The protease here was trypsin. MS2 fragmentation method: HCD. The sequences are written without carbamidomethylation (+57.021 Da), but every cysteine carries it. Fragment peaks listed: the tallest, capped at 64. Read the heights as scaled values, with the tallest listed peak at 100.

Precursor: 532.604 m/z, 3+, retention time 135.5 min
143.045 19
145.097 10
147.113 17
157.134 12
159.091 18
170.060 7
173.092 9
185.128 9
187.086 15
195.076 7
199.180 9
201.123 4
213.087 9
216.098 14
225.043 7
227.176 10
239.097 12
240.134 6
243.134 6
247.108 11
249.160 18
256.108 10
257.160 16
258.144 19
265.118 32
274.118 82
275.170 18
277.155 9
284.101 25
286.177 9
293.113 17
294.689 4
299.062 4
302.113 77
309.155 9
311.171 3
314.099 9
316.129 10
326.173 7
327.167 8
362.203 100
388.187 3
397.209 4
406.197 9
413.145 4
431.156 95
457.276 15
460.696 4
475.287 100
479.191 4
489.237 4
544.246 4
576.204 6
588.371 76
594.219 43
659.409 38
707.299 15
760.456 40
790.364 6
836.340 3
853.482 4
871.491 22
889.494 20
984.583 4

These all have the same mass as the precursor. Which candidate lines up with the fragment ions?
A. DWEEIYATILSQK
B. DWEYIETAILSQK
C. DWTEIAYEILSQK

The answer is DWEYIETAILSQK, option B.

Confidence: high, 99%
Annotation: 147.113 -> y_1, 157.134 -> internal AI-28, 159.091 -> immonium W, 173.092 -> y_3-17^2, 185.128 -> internal AI, 199.180 -> internal IL-28, 201.123 -> internal LS, 216.098 -> internal SQ, 227.176 -> internal IL, 243.134 -> internal IE, 249.160 -> internal YI-28, 257.160 -> y_2-18, 258.144 -> y_2-17, 265.118 -> internal EY-28, 274.118 -> a_2, 275.170 -> y_2, 277.155 -> internal YI, 284.101 -> b_2-18, 286.177 -> y_5-17^2, 293.113 -> internal EY, 294.689 -> y_5^2, 302.113 -> b_2, 316.129 -> internal WE, 362.203 -> y_3, 388.187 -> internal EYI-18, 406.197 -> internal EYI, 413.145 -> b_3-18, 431.156 -> b_3, 457.276 -> y_4-18, 475.287 -> y_4, 479.191 -> internal WEY, 576.204 -> b_4-18, 588.371 -> y_5, 594.219 -> b_4, 659.409 -> y_6, 707.299 -> b_5, 760.456 -> y_7, 836.340 -> b_6, 871.491 -> y_8-18, 889.494 -> y_8